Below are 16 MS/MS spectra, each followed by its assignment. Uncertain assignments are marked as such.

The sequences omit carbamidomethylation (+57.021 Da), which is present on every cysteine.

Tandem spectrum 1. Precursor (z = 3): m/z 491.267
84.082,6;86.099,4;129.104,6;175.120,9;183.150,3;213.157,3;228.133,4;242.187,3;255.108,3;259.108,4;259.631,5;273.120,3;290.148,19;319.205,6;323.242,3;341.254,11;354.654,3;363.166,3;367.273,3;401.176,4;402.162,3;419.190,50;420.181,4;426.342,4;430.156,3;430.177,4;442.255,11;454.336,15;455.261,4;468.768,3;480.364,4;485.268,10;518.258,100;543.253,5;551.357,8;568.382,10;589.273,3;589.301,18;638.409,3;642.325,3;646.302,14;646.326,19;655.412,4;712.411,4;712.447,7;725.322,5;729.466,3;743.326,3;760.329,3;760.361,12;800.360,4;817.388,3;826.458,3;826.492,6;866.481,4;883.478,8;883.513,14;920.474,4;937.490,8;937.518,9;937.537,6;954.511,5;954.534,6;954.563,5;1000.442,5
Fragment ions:
175.12,y1
290.15,y2
419.19,y3
518.26,y4
259.63,y4++
589.30,y5
646.33,y6
760.36,y7
817.39,y8
242.19,b2
341.25,b3
454.34,b4
568.38,b5
655.41,b6
712.45,b7
826.49,b8
883.51,b9
442.26,b9++
954.53,b10
273.12,y2-NH3
401.18,y3-H2O
402.16,y3-NH3
743.33,y7-NH3
800.36,y8-NH3
1000.44,y10-H2O
323.24,b3-H2O
551.36,b5-NH3
319.21,b6-H2O++
866.48,b9-NH3
937.52,b10-NH3
468.77,b10-H2O++
426.34,a4
485.27,precursor-H2O+++
228.13,int IN
84.08,K-NH3 immonium
86.10,L/I immonium
Peptide: KLVINSGNGAVEDR (99%)
Modifications: none
Theoretical neutral mass: 1470.7791 Da
Protein match: CD44 antigen (CD44, P16070)
Position in protein: 681-694
Measured neutral mass: 1470.779 Da

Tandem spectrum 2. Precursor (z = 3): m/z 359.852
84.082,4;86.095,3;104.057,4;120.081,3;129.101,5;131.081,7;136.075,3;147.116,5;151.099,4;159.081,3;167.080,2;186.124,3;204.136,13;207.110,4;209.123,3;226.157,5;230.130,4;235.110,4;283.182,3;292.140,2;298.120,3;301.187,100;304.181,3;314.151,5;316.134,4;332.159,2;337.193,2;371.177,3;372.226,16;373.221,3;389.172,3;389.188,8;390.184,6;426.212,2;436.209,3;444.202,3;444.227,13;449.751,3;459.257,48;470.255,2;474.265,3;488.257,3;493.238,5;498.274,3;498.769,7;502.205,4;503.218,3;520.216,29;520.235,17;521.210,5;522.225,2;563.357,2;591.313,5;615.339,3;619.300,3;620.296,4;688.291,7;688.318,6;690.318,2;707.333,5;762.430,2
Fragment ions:
147.12,y1
204.14,y2
301.19,y3
151.10,y3++
372.23,y4
459.26,y5
230.13,y5++
615.34,y7
762.43,y8
316.13,b3
520.22,b5
619.30,b6
129.10,y1-H2O
186.12,y2-H2O
298.12,b3-H2O
502.21,b5-H2O
688.32,b7-H2O
235.11,int SF
314.15,int PSF-H2O
332.16,int PSF
84.08,K-NH3 immonium
120.08,F immonium
Peptide: MPSFGVSAPGK (99%)
Modifications: none
Theoretical neutral mass: 1076.5325 Da
Protein match: Protein AHNAK2 (AHNAK2, Q8IVF2)
Measured neutral mass: 1076.534 Da

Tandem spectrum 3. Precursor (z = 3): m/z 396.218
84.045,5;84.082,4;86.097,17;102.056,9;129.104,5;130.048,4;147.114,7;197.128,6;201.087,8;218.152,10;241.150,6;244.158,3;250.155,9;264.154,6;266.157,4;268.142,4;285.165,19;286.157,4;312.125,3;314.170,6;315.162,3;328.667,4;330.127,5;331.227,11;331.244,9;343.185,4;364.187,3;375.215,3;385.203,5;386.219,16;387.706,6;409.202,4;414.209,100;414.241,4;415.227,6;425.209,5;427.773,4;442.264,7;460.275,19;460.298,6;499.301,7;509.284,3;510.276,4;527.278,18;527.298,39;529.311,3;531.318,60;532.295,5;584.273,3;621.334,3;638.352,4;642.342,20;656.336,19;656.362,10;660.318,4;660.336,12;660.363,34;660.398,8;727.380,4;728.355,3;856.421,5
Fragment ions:
147.11,y1
218.15,y2
331.23,y3
460.28,y4
531.32,y5
266.16,y5++
660.36,y6
285.17,b2
414.21,b3
527.30,b4
264.15,b4++
656.34,b5
328.67,b5++
727.38,b6
364.19,b6++
856.42,b7
129.10,y1-H2O
442.26,y4-H2O
642.34,y6-H2O
268.14,b2-NH3
509.28,b4-H2O
510.28,b4-NH3
386.22,a3
499.30,a4
201.09,int EA
314.17,int LEA
84.05,E-H2O immonium
84.08,K-NH3 immonium
86.10,L/I immonium
102.06,E immonium
Peptide: RQELEAELAK (99%)
Modifications: none
Theoretical neutral mass: 1185.6354 Da
Protein match: Plectin (PLEC, Q15149)
Position in protein: 1887-1896
Measured neutral mass: 1185.632 Da

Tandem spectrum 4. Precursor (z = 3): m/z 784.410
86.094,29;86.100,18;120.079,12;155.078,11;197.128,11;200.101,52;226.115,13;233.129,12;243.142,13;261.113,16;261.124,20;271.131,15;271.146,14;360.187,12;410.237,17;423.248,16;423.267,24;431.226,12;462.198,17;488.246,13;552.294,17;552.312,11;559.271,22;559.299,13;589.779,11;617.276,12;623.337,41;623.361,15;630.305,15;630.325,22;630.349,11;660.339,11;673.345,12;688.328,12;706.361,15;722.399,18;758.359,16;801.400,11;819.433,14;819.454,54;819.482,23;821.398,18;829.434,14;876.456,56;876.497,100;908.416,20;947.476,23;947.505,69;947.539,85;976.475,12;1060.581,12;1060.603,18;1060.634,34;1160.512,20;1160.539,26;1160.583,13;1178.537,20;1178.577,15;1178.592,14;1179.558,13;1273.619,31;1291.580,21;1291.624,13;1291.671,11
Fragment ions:
423.27,y3
552.29,y4
623.34,y5
722.40,y6
819.45,y7
410.24,y7++
876.50,y8
947.51,y9
1060.60,y10
200.10,b3
630.33,b7
829.43,b9
976.48,b10
1178.54,b12
1291.62,b13
1160.54,b12-H2O
1273.62,b13-H2O
197.13,int PV
226.12,int AGP
233.13,int PY-CO
261.12,int PY
360.19,int PYV
431.23,int APYV
462.20,int QAFD
488.25,int PYVQ
86.09,L/I immonium
120.08,F immonium
Peptide: AGAAPYVQAFDSLLAGPVAEYLK (99%)
Modifications: none
Theoretical neutral mass: 2350.2209 Da
Protein match: Adenylyl cyclase-associated protein 1 (CAP1, Q01518)
Position in protein: 38-60
Measured neutral mass: 2350.208 Da

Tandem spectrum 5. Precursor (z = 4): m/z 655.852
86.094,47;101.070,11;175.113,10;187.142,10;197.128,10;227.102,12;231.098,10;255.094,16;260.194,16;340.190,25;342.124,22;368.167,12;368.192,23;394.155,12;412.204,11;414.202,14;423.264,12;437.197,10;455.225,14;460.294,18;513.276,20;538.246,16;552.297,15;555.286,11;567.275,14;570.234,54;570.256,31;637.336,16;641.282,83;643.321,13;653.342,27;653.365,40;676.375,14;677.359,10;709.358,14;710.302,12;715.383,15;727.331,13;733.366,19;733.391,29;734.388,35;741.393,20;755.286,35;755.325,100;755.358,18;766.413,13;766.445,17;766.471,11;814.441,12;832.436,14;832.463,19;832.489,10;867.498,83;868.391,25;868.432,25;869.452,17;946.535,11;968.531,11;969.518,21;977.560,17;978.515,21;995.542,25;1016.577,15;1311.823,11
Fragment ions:
460.29,y4
676.38,y6
733.39,y7
832.46,y8
1016.58,y10
414.20,b5
513.28,b6
741.39,b8
869.45,b9
968.53,b10
715.38,y7-H2O
814.44,y8-H2O
867.50,y17-H2O++
86.09,L/I immonium
Peptide: SPTGAVEVQVPEDPVVALVGTDATLR (90%)
Modifications: none
Theoretical neutral mass: 2619.3756 Da
Protein match: CD276 antigen (CD276, Q5ZPR3)
Position in protein: 242-267
Measured neutral mass: 2619.379 Da

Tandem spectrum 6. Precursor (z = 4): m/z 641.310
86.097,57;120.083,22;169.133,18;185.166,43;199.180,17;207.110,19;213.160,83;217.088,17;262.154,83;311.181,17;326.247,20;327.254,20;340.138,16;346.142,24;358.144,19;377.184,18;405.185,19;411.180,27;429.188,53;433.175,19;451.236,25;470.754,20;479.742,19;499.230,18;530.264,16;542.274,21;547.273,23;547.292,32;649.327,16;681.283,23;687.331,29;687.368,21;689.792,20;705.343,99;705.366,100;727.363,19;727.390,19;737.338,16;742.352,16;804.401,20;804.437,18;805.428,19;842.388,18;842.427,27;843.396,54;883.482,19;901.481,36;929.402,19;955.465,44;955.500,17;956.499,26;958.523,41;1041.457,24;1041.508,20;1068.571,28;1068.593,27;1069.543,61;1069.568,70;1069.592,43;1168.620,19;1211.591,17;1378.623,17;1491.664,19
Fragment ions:
262.15,y2
377.18,y3
547.29,y5
705.34,y7
804.44,y8
901.48,y9
451.24,y9++
958.52,y10
217.09,b2
689.79,b12++
1491.66,b13
530.26,y5-NH3
687.33,y7-H2O
883.48,y9-H2O
470.75,y10-H2O++
346.14,b3-H2O
433.18,b4-H2O
681.28,b12-NH3++
737.34,b13-H2O++
86.10,L/I immonium
120.08,F immonium
Peptide: ESFSPEEKEEGELIGPVGTGLDSR (90%)
Modifications: none
Theoretical neutral mass: 2561.2133 Da
Protein match: Protein AHNAK2 (AHNAK2, Q8IVF2)
Position in protein: 5738-5761
Measured neutral mass: 2561.211 Da

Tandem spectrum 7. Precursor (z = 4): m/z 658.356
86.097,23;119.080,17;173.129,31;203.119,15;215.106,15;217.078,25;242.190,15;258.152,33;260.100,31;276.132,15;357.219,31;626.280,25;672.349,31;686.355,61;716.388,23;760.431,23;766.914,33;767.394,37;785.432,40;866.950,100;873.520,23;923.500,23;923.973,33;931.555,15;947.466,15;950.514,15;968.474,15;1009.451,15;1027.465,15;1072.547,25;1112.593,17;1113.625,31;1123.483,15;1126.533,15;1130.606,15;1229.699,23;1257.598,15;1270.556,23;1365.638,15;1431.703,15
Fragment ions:
760.43,y6
873.52,y7
1130.61,y9
866.95,y15++
923.50,y16++
785.43,b8
1112.59,y9-H2O
1072.55,y19-NH3++
173.13,a2
86.10,L/I immonium
Peptide: ISGLVTDVISLTDSVQELENKIEK (60%); alternatively other (40%)
Measured neutral mass: 2629.395 Da

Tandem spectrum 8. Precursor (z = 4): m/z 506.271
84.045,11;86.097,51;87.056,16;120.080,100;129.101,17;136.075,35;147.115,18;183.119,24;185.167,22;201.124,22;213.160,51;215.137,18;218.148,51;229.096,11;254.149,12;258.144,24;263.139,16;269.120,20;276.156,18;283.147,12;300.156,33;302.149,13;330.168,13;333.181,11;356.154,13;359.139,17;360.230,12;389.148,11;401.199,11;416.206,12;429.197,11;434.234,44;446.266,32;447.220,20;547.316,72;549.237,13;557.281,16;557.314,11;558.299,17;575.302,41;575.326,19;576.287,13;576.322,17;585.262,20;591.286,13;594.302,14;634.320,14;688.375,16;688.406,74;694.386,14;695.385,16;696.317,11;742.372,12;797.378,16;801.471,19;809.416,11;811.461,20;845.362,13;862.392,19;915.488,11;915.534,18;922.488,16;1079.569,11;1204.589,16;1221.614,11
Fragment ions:
147.12,y1
276.16,y2
446.27,y4
575.30,y5
688.38,y6
801.47,y7
213.16,b2
360.23,b3
1221.61,b11
258.14,y2-H2O
185.17,a2
300.16,int LEG
302.15,int FPG
429.20,int EGLE
585.26,int PGNSTQ
84.05,E-H2O immonium
86.10,L/I immonium
87.06,N immonium
120.08,F immonium
136.08,Y immonium
Peptide: VLFPGNSTQYNILEGLEK (90%)
Modifications: none
Theoretical neutral mass: 2021.0470 Da
Protein match: Microtubule-associated protein 1B (MAP1B, P46821)
Position in protein: 487-504
Measured neutral mass: 2021.055 Da

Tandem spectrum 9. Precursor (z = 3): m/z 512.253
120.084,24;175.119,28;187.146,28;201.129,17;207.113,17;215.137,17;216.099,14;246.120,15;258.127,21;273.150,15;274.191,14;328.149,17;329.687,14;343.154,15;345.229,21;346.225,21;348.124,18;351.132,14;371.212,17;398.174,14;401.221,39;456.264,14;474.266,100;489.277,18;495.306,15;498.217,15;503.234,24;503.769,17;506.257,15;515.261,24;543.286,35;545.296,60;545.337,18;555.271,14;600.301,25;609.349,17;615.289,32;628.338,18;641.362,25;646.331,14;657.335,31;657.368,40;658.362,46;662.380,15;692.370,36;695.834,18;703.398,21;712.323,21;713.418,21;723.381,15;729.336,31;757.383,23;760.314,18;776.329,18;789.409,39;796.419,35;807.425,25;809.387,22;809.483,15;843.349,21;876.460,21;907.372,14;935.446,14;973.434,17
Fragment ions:
175.12,y1
345.23,y3
474.27,y4
545.30,y5
692.37,y6
935.45,y8
215.14,b2
600.30,b5
729.34,b6
456.26,y4-H2O
712.32,b6-NH3
973.43,b8-NH3
187.15,a2
506.26,precursor-H2O+++
120.08,F immonium
Peptide: TLEQQENFAEVAR (99%)
Modifications: none
Theoretical neutral mass: 1533.7423 Da
Protein match: Ankyrin-2 (ANK2, Q01484)
Position in protein: 1357-1369
Measured neutral mass: 1533.737 Da

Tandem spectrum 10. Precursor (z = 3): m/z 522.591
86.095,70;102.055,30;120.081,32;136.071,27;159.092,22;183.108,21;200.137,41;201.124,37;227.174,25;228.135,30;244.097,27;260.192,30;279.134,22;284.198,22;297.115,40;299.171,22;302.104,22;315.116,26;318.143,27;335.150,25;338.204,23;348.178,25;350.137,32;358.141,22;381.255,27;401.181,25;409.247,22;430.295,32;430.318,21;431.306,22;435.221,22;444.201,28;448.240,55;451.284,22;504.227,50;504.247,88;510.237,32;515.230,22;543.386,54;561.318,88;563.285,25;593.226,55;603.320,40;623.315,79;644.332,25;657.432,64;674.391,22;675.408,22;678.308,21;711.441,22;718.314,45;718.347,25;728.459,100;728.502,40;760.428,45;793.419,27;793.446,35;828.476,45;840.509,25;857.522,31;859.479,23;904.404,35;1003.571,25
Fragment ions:
504.25,y5
603.32,y6
718.35,y7
904.40,y8
228.14,b2
563.29,b5
444.20,y8-NH3++
644.33,b6-H2O
200.14,a2
358.14,int GGQD
86.10,L/I immonium
120.08,F immonium
159.09,W immonium
Peptide: NISFTVWDVGGQDK (90%)
Modifications: none
Theoretical neutral mass: 1564.7522 Da
Measured neutral mass: 1564.751 Da

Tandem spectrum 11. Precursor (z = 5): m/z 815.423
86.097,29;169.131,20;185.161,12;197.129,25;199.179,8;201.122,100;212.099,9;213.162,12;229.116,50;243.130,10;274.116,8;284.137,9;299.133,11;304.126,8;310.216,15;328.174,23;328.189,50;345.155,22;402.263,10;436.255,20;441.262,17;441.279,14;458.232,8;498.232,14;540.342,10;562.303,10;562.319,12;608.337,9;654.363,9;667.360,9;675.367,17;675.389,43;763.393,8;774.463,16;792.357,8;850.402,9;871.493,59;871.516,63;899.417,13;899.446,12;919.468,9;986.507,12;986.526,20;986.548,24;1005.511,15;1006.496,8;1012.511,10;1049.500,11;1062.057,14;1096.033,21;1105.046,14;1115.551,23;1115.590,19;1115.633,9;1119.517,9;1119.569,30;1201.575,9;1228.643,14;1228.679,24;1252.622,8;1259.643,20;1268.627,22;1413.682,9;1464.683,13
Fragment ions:
562.30,y5
675.39,y6
774.46,y7
871.52,y8
436.26,y8++
986.53,y9
1115.59,y10
1228.64,y11
229.12,b2
328.19,b3
441.28,b4
540.34,b5
919.47,b17++
1012.51,b18++
1062.06,b19++
1119.57,b20++
1268.63,b23++
1259.64,b23-H2O++
201.12,a2
197.13,int PV
213.16,int IV
310.22,int PVL
654.36,int PVLCAL
86.10,L/I immonium
Peptide: DIVLVAYSALGSHREEPWVDPNSPVLLEDPVLCALAK (90%)
Modifications: only the fixed ones
Theoretical neutral mass: 4072.0980 Da
Measured neutral mass: 4072.079 Da

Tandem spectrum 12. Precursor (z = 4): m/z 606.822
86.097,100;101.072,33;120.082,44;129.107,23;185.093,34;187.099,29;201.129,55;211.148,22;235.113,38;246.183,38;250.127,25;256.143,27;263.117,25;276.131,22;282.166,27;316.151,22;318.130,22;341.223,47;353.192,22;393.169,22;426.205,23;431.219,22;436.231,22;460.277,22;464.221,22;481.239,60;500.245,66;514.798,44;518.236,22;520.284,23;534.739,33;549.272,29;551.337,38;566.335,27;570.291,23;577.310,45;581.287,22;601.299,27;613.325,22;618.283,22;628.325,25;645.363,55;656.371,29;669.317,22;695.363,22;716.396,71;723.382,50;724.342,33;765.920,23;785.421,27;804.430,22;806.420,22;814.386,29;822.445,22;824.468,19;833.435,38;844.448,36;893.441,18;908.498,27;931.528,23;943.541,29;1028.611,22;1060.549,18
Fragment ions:
246.18,y2
460.28,y4
645.36,y6
716.40,y7
844.45,y8
833.44,y16++
318.13,b3
431.22,b4
518.24,b5
628.33,y6-NH3
185.09,b2-H2O
500.25,b5-H2O
613.33,b6-H2O
316.15,int DIS
481.24,int PPSAQ
86.10,L/I immonium
101.07,Q immonium
Peptide: TTDISIQPPSAQLEVQAGQVDVK (90%)
Modifications: none
Theoretical neutral mass: 2423.2544 Da
Protein match: Protein AHNAK2 (AHNAK2, Q8IVF2)
Position in protein: 2693-2715
Measured neutral mass: 2423.259 Da

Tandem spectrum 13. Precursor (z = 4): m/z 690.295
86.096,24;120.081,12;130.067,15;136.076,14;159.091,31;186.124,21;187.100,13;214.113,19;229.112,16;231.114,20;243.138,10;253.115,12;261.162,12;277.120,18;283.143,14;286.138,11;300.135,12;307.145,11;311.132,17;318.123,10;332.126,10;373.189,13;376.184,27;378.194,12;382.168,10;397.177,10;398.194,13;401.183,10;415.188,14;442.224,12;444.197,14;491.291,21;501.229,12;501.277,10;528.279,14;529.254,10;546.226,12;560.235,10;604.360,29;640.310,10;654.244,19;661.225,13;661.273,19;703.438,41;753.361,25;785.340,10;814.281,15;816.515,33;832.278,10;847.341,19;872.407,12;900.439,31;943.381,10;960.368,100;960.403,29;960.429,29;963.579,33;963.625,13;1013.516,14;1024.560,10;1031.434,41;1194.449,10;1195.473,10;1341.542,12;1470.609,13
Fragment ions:
307.15,y2
444.20,y3
501.23,y4
847.34,y6
960.37,y7
1031.43,y8
1341.54,y10
1470.61,y11
785.34,y12++
442.22,b4
529.25,b5
872.41,b8
640.31,b6-H2O
186.12,a2
401.18,int DVW
814.28,int P(+15.99)WCGHC
86.10,L/I immonium
120.08,F immonium
136.08,Y immonium
159.09,W immonium
Peptide: NVLDSEDVWMVEFYAP(+15.99)WCGHCK (75%); alternatively NVLDSEDVWMVEFYAPW(+15.99)CGHCK (25%)
Same sequence; the site is what is uncertain.
Protein match: Protein disulfide-isomerase A6 (PDIA6, Q15084)
Position in protein: 173-194
Measured neutral mass: 2757.151 Da

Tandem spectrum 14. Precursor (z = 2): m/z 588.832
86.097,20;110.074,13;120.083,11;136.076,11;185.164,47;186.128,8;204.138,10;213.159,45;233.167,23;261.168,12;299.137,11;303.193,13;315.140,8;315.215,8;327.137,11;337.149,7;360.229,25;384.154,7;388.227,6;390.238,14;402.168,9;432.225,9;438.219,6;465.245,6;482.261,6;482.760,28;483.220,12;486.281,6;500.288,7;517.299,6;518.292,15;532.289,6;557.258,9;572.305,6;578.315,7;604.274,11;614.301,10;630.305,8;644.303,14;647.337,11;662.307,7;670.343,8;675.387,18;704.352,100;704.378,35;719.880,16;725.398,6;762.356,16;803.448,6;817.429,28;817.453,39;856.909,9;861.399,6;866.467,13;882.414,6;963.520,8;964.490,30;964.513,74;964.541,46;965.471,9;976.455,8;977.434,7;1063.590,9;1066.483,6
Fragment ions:
204.14,y2
390.24,y4
518.29,y5
647.34,y6
704.35,y7
817.45,y8
964.51,y9
482.76,y9++
1063.59,y10
532.29,y10++
213.16,b2
360.23,b3
500.29,y5-H2O
630.31,y6-NH3
185.16,a2
86.10,L/I immonium
120.08,F immonium
Peptide: LVFLGEQSVGK (99%)
Modifications: none
Theoretical neutral mass: 1175.6550 Da
Measured neutral mass: 1175.649 Da

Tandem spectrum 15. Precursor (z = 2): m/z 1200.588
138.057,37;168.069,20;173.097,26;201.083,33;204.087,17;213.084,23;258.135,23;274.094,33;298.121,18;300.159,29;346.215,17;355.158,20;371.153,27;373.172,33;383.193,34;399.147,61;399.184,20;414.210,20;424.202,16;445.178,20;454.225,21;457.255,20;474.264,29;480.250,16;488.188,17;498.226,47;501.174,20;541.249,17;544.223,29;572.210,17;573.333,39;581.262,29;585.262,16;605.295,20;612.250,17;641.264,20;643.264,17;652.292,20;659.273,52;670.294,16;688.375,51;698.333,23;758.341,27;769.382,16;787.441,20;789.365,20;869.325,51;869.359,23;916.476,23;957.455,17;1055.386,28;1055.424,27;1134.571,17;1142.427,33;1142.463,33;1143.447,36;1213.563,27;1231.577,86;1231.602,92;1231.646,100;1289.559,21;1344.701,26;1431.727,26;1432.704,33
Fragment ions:
346.22,y3
474.26,y4
573.33,y5
688.38,y6
787.44,y7
916.48,y8
1134.57,y10
1231.60,y11
1344.70,y12
1431.73,y13
300.16,b3
383.19,b4-H2O
454.23,b5-H2O
173.10,a2
445.18,int PSME
498.23,int PDGEV
585.26,int PDGEVS
659.27,int PSMEVD
Peptide: AEVTAPDGEVSLPSMEVDVQAQK (90%)
Modifications: none
Theoretical neutral mass: 2399.1526 Da
Protein match: Protein AHNAK2 (AHNAK2, Q8IVF2)
Position in protein: 950-972
Measured neutral mass: 2399.161 Da

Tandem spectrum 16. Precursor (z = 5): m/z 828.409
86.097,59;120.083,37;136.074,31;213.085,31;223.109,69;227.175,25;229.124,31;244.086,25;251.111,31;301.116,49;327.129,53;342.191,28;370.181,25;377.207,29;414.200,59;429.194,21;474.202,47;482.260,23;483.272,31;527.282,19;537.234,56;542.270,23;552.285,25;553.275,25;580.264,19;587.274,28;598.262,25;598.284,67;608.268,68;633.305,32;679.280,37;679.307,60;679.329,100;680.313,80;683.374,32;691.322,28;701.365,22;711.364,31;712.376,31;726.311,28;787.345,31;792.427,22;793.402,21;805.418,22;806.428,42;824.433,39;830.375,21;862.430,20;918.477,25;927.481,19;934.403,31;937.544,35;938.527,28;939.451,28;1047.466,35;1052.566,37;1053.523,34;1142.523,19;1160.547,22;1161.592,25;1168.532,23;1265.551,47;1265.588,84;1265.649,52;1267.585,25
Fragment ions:
377.21,y3
537.23,y4
608.27,y5
679.31,y6
939.45,y8
1053.52,y9
1168.53,y10
1265.59,y11
633.31,y11++
474.20,b5-H2O
830.38,b8-H2O
223.11,a2
301.12,int DQG
327.13,int PDN
414.20,int IDQG
598.28,int PGSQLD
86.10,L/I immonium
120.08,F immonium
136.07,Y immonium
Peptide: SYPGSQLDILIDQGKDDQFLLDGQLLPDNFIAACTEK (60%); alternatively other (40%)
Measured neutral mass: 4137.009 Da

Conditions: Species sampled: Homo sapiens. Digest: trypsin. Mass spectrometer used: TripleTOF 5600.